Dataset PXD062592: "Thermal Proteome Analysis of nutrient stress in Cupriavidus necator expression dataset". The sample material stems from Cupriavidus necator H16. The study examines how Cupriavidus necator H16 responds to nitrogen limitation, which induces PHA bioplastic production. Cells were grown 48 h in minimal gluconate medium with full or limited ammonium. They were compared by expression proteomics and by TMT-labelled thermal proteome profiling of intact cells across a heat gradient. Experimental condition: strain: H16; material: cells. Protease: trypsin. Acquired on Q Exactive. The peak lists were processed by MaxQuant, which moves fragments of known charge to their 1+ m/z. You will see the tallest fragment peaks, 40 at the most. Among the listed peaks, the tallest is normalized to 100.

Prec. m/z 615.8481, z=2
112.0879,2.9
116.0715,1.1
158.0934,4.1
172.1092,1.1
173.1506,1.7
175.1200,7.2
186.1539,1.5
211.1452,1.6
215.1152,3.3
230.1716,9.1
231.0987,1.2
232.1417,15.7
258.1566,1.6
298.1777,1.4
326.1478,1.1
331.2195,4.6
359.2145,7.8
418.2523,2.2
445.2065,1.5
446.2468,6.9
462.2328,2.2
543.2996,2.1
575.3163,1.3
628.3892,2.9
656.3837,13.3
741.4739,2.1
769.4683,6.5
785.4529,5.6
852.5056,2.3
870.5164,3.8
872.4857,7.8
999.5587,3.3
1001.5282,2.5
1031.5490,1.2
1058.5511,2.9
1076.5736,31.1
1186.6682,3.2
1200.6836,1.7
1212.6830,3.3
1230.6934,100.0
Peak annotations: {"112.0879": "imm R-NH3", "158.0934": "y1-NH3", "175.1200": "y1", "215.1152": "y2-NH3", "230.1716": "intact tag", "232.1417": "y2", "298.1777": "int(SPL)", "331.2195": "a1", "359.2145": "b1", "418.2523": "a2", "445.2065": "y4-NH3", "446.2468": "b2", "462.2328": "y4", "543.2996": "b3", "575.3163": "y5", "628.3892": "a4", "656.3837": "b4", "741.4739": "a5", "769.4683": "b5", "785.4529": "y7", "852.5056": "b6-H2O", "870.5164": "b6", "872.4857": "y8", "999.5587": "b7", "1230.6934": "parent"}
Suggested sequence: [TMT6plex]-ESPLITEGR
ID confidence: confident
Modifications: a TMT 6/10/11-plex tag on the N-terminus; Formula: C50[13C]4H92N13[15N]O18; Calculated mass: 1229.6819 Da; Mass error: -0.2 ppm; Explained intensity: 79%; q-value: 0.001; From protein: Aminotransferase (tyrB1, Q0KCH9); Position in protein: 88-96; Organism: Cupriavidus necator; Precursor neutral mass: 1229.682 Da; Order not shown by the fragments: none